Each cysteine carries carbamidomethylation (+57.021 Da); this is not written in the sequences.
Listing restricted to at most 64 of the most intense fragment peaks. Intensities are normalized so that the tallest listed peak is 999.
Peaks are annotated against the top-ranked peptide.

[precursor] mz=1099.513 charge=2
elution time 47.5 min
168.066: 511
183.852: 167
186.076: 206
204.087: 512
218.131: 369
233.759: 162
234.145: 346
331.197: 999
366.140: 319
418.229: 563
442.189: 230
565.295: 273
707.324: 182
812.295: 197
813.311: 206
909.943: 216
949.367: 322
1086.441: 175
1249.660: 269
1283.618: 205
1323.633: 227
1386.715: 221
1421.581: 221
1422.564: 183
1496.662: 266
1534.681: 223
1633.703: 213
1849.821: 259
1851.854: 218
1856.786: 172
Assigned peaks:
- 234.145: y2
- 331.197: y3
- 418.229: y4
- 565.295: y5
- 1249.660: y11
- 1386.715: y12
- 812.295: b7
- 949.367: b8
- 1086.441: b9
- 1421.581: b12
- 1534.681: b13
- 1633.703: b14
- 1849.821: b16-H2O
Possible sequences:
  SEEHEEAHHTAYLVFSPSK | 99%
PTMs: none | Chemical formula: C97H140N26O33 | Bonds covered: 9 of 18 | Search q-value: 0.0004 | Protein: Alpha-2-macroglobulin (A2M, P01023) | Position in protein: 438-456 | Specificity: one end was not made by the enzyme | Order taken from the database: S1-A7, T10-Y12, S18-K19

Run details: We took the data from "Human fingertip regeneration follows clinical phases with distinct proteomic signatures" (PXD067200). Sample source (organism): Homo sapiens. Wound fluid proteins separated by gel; gel regions excised, reduced, alkylated, in-gel trypsin digested; retention time peptide standards spiked; nano-LC with trap column, 90 min gradient; Q Exactive HF data-dependent acquisition, label-free. Recorded for this sample: material: wound fluid; clinical group: fingertip amputation wound; treatment: silicone finger cap. The digest was prepared with trypsin. Which instrument? Q Exactive HF.